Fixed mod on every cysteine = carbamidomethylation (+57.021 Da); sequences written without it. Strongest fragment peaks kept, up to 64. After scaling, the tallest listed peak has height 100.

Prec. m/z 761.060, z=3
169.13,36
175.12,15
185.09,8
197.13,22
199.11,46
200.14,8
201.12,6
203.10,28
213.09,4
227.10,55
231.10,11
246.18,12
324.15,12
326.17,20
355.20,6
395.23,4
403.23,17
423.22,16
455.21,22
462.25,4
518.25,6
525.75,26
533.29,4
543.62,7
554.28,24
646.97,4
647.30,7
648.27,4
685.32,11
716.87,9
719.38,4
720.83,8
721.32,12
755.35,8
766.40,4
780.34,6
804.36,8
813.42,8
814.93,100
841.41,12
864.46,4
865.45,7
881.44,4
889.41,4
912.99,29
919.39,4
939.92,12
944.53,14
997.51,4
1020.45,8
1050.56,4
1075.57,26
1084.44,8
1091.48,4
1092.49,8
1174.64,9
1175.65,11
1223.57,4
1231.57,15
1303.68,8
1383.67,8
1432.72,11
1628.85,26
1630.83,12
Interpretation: TEPEPVPVEEVMKPSVASEVK [confident]
Modifications: none; Share of listed intensity explained: 49%; Cleavages seen: 14 of 20; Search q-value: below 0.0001; Source protein: Uncharacterized protein (MEDL_51078, A0A8S3U042); Taxon: Mytilus edulis; Stretches of unproven order: T1-E2, P3-E4, K13-P14, S15-V16, S18-E19, V20-K21
Peak identities: a2+ at 203.10, b2-H2O+ at 213.09, b2+ at 231.10, y2+ at 246.18, internal-PEP at 324.15, internal-EPV at 326.17, internal-PSVA at 355.20, internal-PEPV at 423.22, internal-PVEE at 455.21, y4+ at 462.25, y5+ at 533.29, internal-PVEEV at 554.28, internal-PVEEVM at 685.32, y13++ at 716.87, y7+ at 719.38, y14++ at 766.40, y15++ at 814.93, y16++ at 864.46, y17++ at 912.99, y9+ at 944.53, y10+ at 1075.57, y11+ at 1174.64, y11+ 13C at 1175.65, y12+ at 1303.68, y13+ at 1432.72, y15+ at 1628.85

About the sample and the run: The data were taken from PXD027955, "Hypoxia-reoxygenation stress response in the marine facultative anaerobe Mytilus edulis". Organism of origin: Mytilus edulis. Digestion of the proteins employed trypsin. Acquired on Q Exactive.